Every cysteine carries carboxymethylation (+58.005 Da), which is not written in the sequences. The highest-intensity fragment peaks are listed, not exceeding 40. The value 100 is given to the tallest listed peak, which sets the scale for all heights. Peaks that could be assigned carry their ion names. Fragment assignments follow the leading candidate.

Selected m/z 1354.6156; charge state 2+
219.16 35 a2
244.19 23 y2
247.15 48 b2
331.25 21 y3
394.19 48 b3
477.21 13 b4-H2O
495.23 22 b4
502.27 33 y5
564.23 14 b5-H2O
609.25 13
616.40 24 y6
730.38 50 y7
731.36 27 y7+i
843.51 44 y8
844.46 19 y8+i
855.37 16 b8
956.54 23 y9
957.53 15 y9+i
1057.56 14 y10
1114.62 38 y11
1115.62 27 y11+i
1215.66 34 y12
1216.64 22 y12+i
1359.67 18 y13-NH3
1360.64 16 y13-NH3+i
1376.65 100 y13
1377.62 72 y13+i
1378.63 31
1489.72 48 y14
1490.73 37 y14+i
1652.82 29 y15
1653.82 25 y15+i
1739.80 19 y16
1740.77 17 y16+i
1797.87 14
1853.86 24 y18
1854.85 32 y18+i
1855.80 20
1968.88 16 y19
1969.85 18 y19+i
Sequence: M[+15.9949]VFTSSADGGSYICTGTLLNNGNSPK
Certainty: 99%
Next best: n/a
Molecular formula: C113H178N30O43S2
Error: +2.3 ppm
Cleavages seen: 19 of 25
Order taken from the database: M1-V2, S5-A7, G22-N23, P25-K26

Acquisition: Cleavage enzyme: trypsin. Fragmentation by HCD; spectra measured on Orbitrap Fusion Lumos. Fragments were measured at unit resolution, so match them within 0.5 m/z.